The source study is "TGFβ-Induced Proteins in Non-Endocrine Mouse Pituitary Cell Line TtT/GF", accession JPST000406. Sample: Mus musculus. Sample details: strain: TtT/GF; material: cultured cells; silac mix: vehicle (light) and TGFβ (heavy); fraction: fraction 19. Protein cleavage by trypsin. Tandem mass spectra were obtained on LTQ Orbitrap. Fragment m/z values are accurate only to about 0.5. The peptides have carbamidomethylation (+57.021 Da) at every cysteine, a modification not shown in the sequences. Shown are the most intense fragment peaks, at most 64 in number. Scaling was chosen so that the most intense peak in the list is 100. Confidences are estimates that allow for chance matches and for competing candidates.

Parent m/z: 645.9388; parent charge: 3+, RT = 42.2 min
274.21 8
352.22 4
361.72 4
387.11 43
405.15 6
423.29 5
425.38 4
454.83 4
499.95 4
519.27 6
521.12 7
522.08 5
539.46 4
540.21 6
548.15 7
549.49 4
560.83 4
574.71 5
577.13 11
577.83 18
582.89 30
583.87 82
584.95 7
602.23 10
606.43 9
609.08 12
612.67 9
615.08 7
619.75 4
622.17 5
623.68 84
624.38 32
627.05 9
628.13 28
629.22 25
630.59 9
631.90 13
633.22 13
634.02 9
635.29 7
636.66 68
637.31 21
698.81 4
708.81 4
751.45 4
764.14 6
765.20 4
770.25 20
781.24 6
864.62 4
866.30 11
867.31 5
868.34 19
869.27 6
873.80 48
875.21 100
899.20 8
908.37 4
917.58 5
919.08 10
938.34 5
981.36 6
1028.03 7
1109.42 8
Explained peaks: y3 +EDR(+6) = 425.38; y4 +D = 540.21; y6 +DD = 770.25; y7 +E = 899.20; y11^2 = 708.81; y14^2 +PVH = 875.21; y15^2 +S = 919.08; b8 = 908.37; b8^2 = 454.83; b9^2 +E = 519.27; b10^2 +E = 583.87; b12^2 +DD = 698.81; y5-H2O = 637.31; y14-H2O^2 = 866.30
Best candidate: VSPVHCLDEEDDDEDR(+6)
How sure: 99%
Modifications: a heavy SILAC label on R16; Formula: C70[13C]6H116N22O35S; Matched intensity: 30%; Cleavages seen: 8 of 15; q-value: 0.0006; Source protein: Collagen alpha-1(XVIII) chain (Col18a1, P39061); Position in protein: 682-697; Precursor neutral mass: 1934.795 Da